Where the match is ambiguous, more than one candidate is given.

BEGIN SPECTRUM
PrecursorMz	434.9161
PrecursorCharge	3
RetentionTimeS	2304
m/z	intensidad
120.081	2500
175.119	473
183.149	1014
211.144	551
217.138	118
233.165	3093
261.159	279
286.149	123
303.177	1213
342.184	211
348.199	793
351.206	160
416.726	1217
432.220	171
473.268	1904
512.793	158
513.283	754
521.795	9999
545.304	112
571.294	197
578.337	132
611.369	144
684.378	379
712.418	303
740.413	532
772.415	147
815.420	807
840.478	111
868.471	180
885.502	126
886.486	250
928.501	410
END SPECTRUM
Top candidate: FIPLMIREQR, confident
Formula: C59H99N17O14S; Calculated monoisotopic mass: 1301.7278 Da; Matched intensity: 95%; Backbone bonds with an ion: 8 of 9; Measured neutral mass: 1301.726 Da; Residues the ladder does not order: I6-R7
Assignments:
120.08: imm(F)
175.12: y1
183.15: IP-CO internal
211.14: IP internal
233.17: a2
261.16: b2
286.15: y2-NH3
303.18: y2
342.18: PLM internal
348.20: y8+++
351.21: y5++
416.73: y6++
432.22: y3
473.27: y7++
512.79: y8-H2O++
513.28: y8-NH3++
521.80: y8++
571.29: y4-NH3
578.34: y9++
611.37: PLMIR internal
684.38: y5-NH3
740.41: PLMIRE internal
815.42: y6-NH3
928.50: y7-NH3

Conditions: Recorded for this sample: run type: standard. The fragments were produced by HCD. The peptides are synthetic standards.